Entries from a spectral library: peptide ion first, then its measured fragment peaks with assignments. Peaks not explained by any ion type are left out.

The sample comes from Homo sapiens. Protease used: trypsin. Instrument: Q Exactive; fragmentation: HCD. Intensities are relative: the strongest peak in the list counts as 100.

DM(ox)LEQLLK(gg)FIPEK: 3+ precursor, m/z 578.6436
101.072, 5 Imm-Q
120.081, 17 Imm-F
129.103, 13 y1-H2O
130.087, 12 y1-NH3
147.113, 24 y1
199.072, 7 b2-CH4SO
199.108, 8 int PE-CO
215.140, 7 int LE-CO
227.103, 17 int PE
240.098, 5 int EQ-H2O
243.134, 6 int LE
258.109, 4 int EQ
258.145, 8 y2-H2O
263.070, 31 b2
276.156, 8 y2
312.156, 3 b3-CH4SO
353.183, 4 int LEQ-H2O
355.199, 5 y3-H2O
371.194, 12 int LEQ
373.209, 100 y3
376.154, 7 b3
390.214, 4 int K(gg)F
438.251, 4 y6 2+
441.199, 3 b4-CH4SO
484.279, 4 int LEQL
486.295, 11 y4
494.797, 3 y7 2+
503.299, 18 int LK(gg)F
505.199, 4 b4
569.258, 3 b5-CH4SO
616.382, 4 int LLK(gg)F
633.261, 4 b5
633.363, 13 y5
682.340, 4 b6-CH4SO
746.342, 6 b6
795.428, 3 b7-CH4SO
875.501, 11 y6
988.588, 4 y7
Confidence: 0.99